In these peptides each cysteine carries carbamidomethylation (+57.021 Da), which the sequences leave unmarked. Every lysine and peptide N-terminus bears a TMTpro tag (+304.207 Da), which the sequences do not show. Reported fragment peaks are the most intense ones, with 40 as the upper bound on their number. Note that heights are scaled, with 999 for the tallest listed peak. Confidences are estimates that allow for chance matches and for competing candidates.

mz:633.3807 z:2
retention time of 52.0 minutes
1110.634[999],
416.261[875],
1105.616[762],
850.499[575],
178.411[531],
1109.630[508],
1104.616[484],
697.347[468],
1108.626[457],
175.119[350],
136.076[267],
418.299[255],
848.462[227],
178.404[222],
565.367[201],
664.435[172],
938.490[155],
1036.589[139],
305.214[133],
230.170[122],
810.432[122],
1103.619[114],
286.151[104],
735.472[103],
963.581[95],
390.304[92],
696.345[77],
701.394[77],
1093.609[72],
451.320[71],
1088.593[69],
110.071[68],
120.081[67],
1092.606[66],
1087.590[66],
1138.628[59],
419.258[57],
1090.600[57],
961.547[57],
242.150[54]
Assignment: LFVADLQR, 99%
PTMs: only the fixed ones
Calculated monoisotopic mass: 1264.7464 Da
Precursor error: +0.3 ppm
Share of listed intensity explained: 35%
Bonds covered: 7 of 7
Protein match: Histone acetyltransferase KAT2A (KAT2A, Q92830)
Protein positions: 792-799
Organism: Homo sapiens
Order not shown by the fragments: none
Matched peaks: y1 +R at 175.119 | y3 +LQ at 416.261 | y6 +VAD at 701.394 | y7 +F at 848.462 | b1 +L at 418.299 | b2 +F at 565.367 | b3 +V at 664.435 | b4 +A at 735.472 | b5 +D at 850.499 | b6 +L at 963.581 | y2-17 at 286.151 | a1 at 390.304 | imm. F at 120.081 | cleaved tag at 305.214

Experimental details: This one is from Homo sapiens. Conditions of this sample: strain: HCT116; material: cell lysate; extract: soluble fraction after 48-58 °C heat gradient; multiplexed treatments: water control, O-acetyl-ADP-ribose, ADP-ribose, nicotinamide, NAD, AMP (1 mM each). Digestion: trypsin. Instrument = Orbitrap Fusion Lumos; fragmentation = HCD.